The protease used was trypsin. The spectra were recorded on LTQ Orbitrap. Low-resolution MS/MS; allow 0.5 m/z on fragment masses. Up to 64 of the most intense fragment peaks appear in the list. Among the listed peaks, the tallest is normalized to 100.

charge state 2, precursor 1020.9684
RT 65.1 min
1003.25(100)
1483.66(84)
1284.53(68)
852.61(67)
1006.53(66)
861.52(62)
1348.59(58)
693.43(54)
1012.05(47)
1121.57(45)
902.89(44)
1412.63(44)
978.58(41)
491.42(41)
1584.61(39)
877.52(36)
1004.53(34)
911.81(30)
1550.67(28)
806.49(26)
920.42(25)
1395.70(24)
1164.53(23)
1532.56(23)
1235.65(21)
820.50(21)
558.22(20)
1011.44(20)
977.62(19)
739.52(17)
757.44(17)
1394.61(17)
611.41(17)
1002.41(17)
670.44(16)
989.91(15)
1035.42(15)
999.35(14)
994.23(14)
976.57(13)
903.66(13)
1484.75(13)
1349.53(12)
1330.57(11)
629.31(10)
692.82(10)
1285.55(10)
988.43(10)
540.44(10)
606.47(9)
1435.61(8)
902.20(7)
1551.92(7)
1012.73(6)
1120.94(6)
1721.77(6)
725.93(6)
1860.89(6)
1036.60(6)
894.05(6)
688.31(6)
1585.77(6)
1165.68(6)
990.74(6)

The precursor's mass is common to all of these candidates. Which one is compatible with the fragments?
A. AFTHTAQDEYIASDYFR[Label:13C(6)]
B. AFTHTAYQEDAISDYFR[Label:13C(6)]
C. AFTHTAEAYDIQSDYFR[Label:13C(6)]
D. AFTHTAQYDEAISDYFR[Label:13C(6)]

Option D, AFTHTAQYDEAISDYFR[Label:13C(6)]. b and y ions that find a matching peak: 19 for A, 21 for B, 15 for C and 25 for D.

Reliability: 0.99
Fragment matches: 491.42 = y3, 558.22 = b5, 606.47 = y4, 611.41 = b6-H2O, 629.31 = b6, 693.43 = y5, 739.52 = b7-H2O, 757.44 = b7, 806.49 = y6, 852.61 = y14-H2O++, 861.52 = y14++, 877.52 = y7, 911.81 = y15++, 920.42 = b8, 976.57 = y16-H2O++, 988.43 = y8-H2O, 1006.53 = y8, 1012.05 = p-H2O++, 1012.73 = p-NH3++, 1035.42 = b9, 1036.60 = b9 isotope, 1121.57 = y9, 1164.53 = b10, 1165.68 = b10 isotope, 1235.65 = b11, 1284.53 = y10, 1285.55 = y10 isotope, 1330.57 = b12-H2O, 1348.59 = b12, 1349.53 = b12 isotope, 1394.61 = y11-H2O, 1395.70 = y11-NH3, 1412.63 = y11, 1435.61 = b13, 1483.66 = y12, 1484.75 = y12 isotope, 1550.67 = b14, 1584.61 = y13, 1585.77 = y13 isotope, 1721.77 = y14, 1860.89 = b16